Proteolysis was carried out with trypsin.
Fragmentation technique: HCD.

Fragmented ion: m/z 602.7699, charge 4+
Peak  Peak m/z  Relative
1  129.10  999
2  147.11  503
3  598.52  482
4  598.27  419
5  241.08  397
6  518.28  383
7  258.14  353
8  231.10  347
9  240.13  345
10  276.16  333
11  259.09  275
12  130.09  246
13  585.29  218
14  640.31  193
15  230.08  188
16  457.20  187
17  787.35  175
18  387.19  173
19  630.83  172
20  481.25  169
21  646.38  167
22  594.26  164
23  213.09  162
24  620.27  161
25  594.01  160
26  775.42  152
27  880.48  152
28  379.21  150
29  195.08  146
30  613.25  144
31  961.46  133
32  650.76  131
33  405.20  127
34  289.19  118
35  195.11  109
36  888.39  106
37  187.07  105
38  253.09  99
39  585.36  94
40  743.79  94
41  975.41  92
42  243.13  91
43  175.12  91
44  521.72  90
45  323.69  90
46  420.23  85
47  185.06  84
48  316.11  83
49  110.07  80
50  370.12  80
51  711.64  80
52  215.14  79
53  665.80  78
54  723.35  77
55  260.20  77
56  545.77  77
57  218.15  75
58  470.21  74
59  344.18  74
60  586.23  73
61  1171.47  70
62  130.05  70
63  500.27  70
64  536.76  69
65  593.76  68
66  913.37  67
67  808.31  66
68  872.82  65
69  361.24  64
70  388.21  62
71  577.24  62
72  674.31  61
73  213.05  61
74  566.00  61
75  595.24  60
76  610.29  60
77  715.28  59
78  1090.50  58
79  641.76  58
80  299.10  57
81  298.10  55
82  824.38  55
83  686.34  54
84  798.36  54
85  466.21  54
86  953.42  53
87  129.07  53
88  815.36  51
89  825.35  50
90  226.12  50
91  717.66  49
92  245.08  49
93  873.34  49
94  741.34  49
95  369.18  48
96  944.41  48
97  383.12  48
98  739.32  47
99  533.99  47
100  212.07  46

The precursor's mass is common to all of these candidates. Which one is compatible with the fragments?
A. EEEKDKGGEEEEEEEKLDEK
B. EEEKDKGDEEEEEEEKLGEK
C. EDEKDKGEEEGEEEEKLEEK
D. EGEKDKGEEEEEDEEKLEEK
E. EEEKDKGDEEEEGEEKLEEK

E fits best.

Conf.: 0.99
Fragment matches:
y1-H2O: 129.10
y1: 147.11
precursor-NH3⁴⁺: 598.52
precursor-H2O⁴⁺: 598.27
b2-H2O: 241.08
y4: 518.28
y2-H2O: 258.14
a2: 231.10
y2: 276.16
b2: 259.09
y1-NH3: 130.09
b8-H2O²⁺: 457.20
y3-H2O: 387.19
y8²⁺: 481.25
y5: 646.38
y6: 775.42
y6-H2O²⁺: 379.21
b5-H2O: 613.25
b11-H2O²⁺: 650.76
y3: 405.20
int(EG): 187.07
b13-H2O²⁺: 743.79
int(LE): 243.13
b9-H2O²⁺: 521.72
y5²⁺: 323.69
int(EEG): 316.11
b3-H2O: 370.12
b18³⁺: 711.64
int(LE-CO): 215.14
y11-H2O²⁺: 665.80
y9²⁺: 545.77
b10-H2O: 1171.47
y4-H2O: 500.27
y9-H2O²⁺: 536.76
b14-H2O²⁺: 808.31
y6²⁺: 388.21
y17³⁺: 674.31
b10²⁺: 595.24
y10²⁺: 610.29
b12-H2O²⁺: 715.28
int(EEG-H2O): 298.10
b7-H2O: 798.36
b8²⁺: 466.21
int(DE): 245.08
b6-H2O: 741.34